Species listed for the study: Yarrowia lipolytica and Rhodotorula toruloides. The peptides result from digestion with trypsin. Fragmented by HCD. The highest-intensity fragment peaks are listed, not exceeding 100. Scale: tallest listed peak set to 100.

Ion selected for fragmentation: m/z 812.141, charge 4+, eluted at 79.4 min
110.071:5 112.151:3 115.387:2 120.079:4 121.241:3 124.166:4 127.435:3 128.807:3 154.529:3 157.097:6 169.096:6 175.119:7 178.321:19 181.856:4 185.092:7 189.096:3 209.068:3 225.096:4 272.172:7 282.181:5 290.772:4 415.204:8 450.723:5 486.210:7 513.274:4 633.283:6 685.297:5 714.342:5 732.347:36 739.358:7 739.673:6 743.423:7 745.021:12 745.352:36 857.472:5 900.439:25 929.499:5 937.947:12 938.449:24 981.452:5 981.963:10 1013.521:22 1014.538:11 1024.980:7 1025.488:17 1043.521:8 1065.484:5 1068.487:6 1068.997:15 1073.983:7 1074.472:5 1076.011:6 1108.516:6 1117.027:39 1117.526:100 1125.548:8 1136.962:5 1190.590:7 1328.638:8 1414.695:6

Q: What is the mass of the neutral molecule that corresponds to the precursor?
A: 3244.535 Da, calculated as (m/z − 1.00728) × 4.

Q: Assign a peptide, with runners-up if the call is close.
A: SHNFFVPAIPSSSPSEFSHFDANPQFVPR
Estimated probability: 99%

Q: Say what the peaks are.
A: 175.119 y1 +R | 272.172 y2 +P | 743.423 y6 | 857.472 y7 +N | 1043.521 y9 +DA | 1190.590 y10 +F | 1414.695 y12 +SH | 937.947 y16++ | 981.452 y17++ +S | 1024.980 y18++ +S | 1068.487 y19++ +S | 1117.027 y20++ +P | 745.021 y20+++ | 225.096 b2 +SH | 486.210 b4 +NF | 633.283 b5 +F | 732.347 b6 +V | 415.204 b7++ +P | 900.439 b8 +A | 450.723 b8++ | 1013.521 b9 +I | 1108.516 y20-NH3++ | 714.342 b6-H2O | 157.097 internal PS-CO | 169.096 internal PA | 185.092 internal PS | 282.181 internal PAI | 685.297 internal PSEFSH | 110.071 immonium H | 120.079 immonium F | 938.449 y16++ isotope | 981.963 y17++ isotope | 1068.997 y19++ isotope | 1117.526 y20++ isotope

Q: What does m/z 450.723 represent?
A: That peak, m/z 450.723, is b8++: the first 8 residues (SHNFFVPA), charge 2+.

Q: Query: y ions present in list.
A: y1, y2, y6, y7, y9, y10, y12, y16, y17, y18, y19 and y20.

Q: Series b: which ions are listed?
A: b2, b4, b5, b6, b7, b8 and b9.

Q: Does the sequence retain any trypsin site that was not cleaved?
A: Count: 0.